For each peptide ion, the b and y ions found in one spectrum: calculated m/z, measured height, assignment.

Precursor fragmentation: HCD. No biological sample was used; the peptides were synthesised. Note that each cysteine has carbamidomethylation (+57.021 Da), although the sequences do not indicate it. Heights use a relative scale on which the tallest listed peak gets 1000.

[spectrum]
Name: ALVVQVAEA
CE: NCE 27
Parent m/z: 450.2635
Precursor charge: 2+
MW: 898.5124
| M/Z | intensity | Ion |
| ---: | ---: | ---: |
| 185.128 | 1000 | b2 |
| 219.098 | 415 | y2 |
| 284.197 | 932 | b3 |
| 511.324 | 607 | b5 |
| 610.392 | 881 | b6 |

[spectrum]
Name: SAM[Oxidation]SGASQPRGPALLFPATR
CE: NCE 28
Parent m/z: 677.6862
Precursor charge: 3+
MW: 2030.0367
| M/Z | intensity | Ion |
| ---: | ---: | ---: |
| 159.076 | 77 | b2 |
| 175.119 | 26 | y1 |
| 222.632 | 11 | y4 2+ |
| 296.166 | 8 | y5 2+ |
| 306.112 | 89 | b3 |
| 393.144 | 35 | b4 |
| 444.257 | 105 | y4 |
| 450.165 | 10 | b5 |
| 521.202 | 27 | b6 |
| 591.325 | 73 | y5 |
| 648.383 | 268 | y12 2+ |
| 704.409 | 48 | y6 |
| 712.412 | 76 | y13 2+ |
| 755.928 | 318 | y14 2+ |
| 791.447 | 189 | y15 2+ |
| 819.957 | 524 | y16 2+ |
| 863.473 | 1000 | y17 2+ |
| 936.991 | 138 | y18 2+ |

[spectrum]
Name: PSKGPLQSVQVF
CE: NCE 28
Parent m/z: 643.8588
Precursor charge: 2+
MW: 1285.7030
| M/Z | intensity | Ion |
| ---: | ---: | ---: |
| 166.086 | 322 | y1 |
| 185.092 | 68 | b2 |
| 265.155 | 473 | y2 |
| 313.187 | 191 | b3 |
| 354.706 | 15 | b7 2+ |
| 370.208 | 49 | b4 |
| 393.213 | 202 | y3 |
| 398.222 | 38 | b8 2+ |
| 447.756 | 135 | b9 2+ |
| 467.261 | 21 | b5 |
| 492.282 | 20 | y4 |
| 511.785 | 1000 | b10 2+ |
| 561.319 | 909 | b11 2+ |
| 579.314 | 43 | y5 |
| 580.345 | 234 | b6 |
| 595.332 | 21 | y11 2+ |
| 707.372 | 47 | y6 |
| 708.404 | 390 | b7 |
| 795.436 | 86 | b8 |
| 894.504 | 325 | b9 |
| 917.509 | 19 | y8 |
| 974.531 | 51 | y9 |
| 1022.563 | 426 | b10 |
| 1102.625 | 34 | y10 |
| 1121.631 | 79 | b11 |
| 1189.658 | 42 | y11 |